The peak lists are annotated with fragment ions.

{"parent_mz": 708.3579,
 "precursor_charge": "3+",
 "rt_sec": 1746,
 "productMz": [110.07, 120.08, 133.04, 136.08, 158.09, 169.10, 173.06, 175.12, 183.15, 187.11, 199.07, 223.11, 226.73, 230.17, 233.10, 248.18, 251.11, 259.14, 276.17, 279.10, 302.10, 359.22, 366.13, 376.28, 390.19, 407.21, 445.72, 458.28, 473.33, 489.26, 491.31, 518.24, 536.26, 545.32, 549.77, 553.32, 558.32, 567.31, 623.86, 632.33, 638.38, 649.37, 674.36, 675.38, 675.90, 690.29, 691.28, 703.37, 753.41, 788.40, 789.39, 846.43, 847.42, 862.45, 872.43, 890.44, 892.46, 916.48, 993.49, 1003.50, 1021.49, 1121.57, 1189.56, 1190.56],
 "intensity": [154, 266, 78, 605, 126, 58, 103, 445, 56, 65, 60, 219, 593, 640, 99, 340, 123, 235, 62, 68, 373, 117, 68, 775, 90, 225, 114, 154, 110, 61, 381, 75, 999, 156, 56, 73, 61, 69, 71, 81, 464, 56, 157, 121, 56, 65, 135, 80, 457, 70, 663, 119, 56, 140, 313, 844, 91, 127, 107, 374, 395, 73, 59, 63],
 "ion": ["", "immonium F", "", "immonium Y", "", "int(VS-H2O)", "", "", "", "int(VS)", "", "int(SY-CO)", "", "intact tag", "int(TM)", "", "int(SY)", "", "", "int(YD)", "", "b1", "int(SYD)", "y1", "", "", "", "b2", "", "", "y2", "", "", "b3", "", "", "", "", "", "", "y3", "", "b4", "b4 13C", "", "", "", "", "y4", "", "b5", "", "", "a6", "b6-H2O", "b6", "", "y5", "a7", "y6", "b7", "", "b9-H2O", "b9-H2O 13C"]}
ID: [TMT6plex]-EVSEDTMVSYDFDK[TMT6plex], very high
Modified residues: a TMT 6/10/11-plex tag on the N-terminus and a TMT 6/10/11-plex tag on K14; Error: +15.8 ppm; Share of listed intensity explained: 59%; Backbone bonds with an ion: 13 of 13; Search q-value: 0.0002; Order not shown by the fragments: none

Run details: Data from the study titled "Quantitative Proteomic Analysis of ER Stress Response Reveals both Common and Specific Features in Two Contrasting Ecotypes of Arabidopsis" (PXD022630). The sample derives from Arabidopsis thaliana. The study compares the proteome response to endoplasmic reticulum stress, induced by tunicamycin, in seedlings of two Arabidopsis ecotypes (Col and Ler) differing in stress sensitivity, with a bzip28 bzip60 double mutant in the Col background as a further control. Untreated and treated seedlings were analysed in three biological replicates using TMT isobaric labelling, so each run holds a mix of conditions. Conditions of this sample: material: whole seedlings. Enzymatic digestion was performed using trypsin. Measured on Q Exactive (HCD).